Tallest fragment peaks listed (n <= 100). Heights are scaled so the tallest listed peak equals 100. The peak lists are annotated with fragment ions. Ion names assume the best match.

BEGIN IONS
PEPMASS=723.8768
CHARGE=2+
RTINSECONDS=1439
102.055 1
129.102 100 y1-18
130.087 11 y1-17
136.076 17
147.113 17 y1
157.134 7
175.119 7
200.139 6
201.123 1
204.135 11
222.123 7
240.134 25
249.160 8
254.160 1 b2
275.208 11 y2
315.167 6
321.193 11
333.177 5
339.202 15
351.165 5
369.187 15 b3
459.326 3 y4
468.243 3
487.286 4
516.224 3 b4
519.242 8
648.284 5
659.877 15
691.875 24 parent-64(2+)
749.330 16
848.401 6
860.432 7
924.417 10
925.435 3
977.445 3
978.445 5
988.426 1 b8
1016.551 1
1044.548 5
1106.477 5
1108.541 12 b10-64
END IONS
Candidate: RPDM[Oxidation]PLM[Oxidation]DLAKK
Estimated probability: 90%
PTMs: oxidation on M4 and oxidation on M7
Calculated mass: 1445.7371 Da
Precursor mass error: +1.4 ppm
Backbone bonds with an ion: 6 of 11
From protein: Uncharacterized protein (LMXM_23_0640, E9AW79)
Residues: 425-436
Residues whose order the peaks leave open: R1-P2, P5-D8, L9-A10

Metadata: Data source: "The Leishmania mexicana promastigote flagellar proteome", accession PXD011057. Derived from Leishmania mexicana MHOM/GT/2001/U1103. The study defines the protein composition of the Leishmania mexicana promastigote flagellum. Promastigotes were deflagellated by calcium shock and mechanical shearing; isolated flagella and deflagellated cell bodies were each split into detergent-soluble and detergent-insoluble fractions, and the four fractions were compared by label-free spectral index quantitation (SINQ) to find proteins enriched in each. The sample: run type: fraction series; time: promastigote stage; material: deflagellated cell bodies; extract: detergent-soluble (1% octylglucoside supernatant); fraction: gel slice 3. The protease used was trypsin. Data were collected on Q Exactive.